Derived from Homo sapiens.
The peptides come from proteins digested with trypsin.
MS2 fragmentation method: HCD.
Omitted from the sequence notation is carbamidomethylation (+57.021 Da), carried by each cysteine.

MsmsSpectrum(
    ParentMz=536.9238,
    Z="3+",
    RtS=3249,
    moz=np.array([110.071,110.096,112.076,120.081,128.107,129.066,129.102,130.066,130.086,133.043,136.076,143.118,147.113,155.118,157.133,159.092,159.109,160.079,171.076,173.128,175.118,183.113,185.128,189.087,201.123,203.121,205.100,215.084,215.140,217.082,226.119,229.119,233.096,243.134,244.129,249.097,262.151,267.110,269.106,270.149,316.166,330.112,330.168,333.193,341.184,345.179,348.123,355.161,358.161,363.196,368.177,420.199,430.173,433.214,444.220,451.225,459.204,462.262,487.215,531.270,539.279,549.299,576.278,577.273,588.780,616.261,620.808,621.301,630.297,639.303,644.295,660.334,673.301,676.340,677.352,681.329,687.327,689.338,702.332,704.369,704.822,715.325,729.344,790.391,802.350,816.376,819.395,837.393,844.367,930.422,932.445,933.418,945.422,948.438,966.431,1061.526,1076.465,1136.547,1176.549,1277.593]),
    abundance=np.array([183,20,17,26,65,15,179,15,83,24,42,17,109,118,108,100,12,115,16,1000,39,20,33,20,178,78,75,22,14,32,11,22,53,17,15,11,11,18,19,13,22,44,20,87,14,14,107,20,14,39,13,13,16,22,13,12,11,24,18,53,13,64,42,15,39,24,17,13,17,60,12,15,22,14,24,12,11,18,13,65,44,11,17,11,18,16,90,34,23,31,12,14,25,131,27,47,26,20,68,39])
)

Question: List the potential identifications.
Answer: TVMTDLEDKNEWK
Confidence in the match: 99%

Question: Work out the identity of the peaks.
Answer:
m/z 129.102: y1-H2O
m/z 130.086: y1-NH3
m/z 147.113: y1
m/z 159.092: immonium W
m/z 173.128: a2
m/z 183.113: b2-H2O
m/z 189.087: internal TD-CO
m/z 201.123: b2
m/z 205.100: internal MT-CO
m/z 215.084: internal MT-H2O
m/z 215.140: internal LE-CO
m/z 217.082: internal TD
m/z 229.119: internal DL
m/z 233.096: internal MT
m/z 243.134: internal LE
m/z 244.129: internal DK
m/z 316.166: y2-NH3
m/z 330.112: internal MTD-H2O
m/z 330.168: internal TDL
m/z 333.193: y2
m/z 348.123: internal MTD
m/z 358.161: internal DLE
m/z 430.173: internal NEW
m/z 433.214: b4
m/z 444.220: y3-H2O
m/z 487.215: internal EDKN
m/z 531.270: y8^2
m/z 576.278: y4
m/z 588.780: y9^2
m/z 630.297: y10-H2O^2
m/z 639.303: y10^2
m/z 704.369: y5
m/z 704.822: y11^2
m/z 819.395: y6
m/z 930.422: y7-H2O
m/z 948.438: y7
m/z 1061.526: y8
m/z 1176.549: y9
m/z 1277.593: y10

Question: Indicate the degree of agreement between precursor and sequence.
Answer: By calculation the m/z is 536.9240, which means an error of -0.3 ppm.

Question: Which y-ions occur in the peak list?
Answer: y1, y2, y4, y5, y6, y7, y8, y9, y10 and y11.